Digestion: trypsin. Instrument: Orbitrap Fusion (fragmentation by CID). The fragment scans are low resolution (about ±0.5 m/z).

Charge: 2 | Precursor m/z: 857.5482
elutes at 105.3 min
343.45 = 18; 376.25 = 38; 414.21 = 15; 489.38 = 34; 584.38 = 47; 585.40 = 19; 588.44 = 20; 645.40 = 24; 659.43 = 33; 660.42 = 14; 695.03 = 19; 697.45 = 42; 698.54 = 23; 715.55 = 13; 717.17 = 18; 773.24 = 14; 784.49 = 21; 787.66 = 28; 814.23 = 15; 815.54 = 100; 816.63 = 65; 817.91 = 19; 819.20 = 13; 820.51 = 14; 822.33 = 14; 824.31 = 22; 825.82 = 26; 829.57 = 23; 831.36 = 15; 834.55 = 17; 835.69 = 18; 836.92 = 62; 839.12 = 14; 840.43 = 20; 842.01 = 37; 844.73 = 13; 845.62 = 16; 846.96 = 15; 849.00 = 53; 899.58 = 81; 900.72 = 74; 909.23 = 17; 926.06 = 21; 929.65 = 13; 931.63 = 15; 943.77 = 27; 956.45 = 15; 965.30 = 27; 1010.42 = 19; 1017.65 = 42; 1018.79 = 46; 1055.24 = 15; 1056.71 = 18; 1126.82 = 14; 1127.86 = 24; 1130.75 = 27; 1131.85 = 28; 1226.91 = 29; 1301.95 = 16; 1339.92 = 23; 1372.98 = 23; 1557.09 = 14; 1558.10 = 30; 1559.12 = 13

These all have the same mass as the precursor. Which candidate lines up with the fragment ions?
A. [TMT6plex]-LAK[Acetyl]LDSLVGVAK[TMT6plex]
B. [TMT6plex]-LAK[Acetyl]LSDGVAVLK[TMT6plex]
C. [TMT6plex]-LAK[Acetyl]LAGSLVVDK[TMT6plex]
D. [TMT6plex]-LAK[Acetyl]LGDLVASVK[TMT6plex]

B

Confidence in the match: 99%
Matched peaks: 376.25 = y1, 414.21 = b2, 489.38 = y2, 584.38 = b3, 585.40 = b3+i, 588.44 = y3, 659.43 = y4, 660.42 = y4+i, 697.45 = b4, 698.54 = b4+i, 784.49 = b5, 815.54 = y6, 816.63 = y6+i, 849.00 = p-H2O(2+), 899.58 = b6, 956.45 = b7, 1017.65 = y8, 1130.75 = y9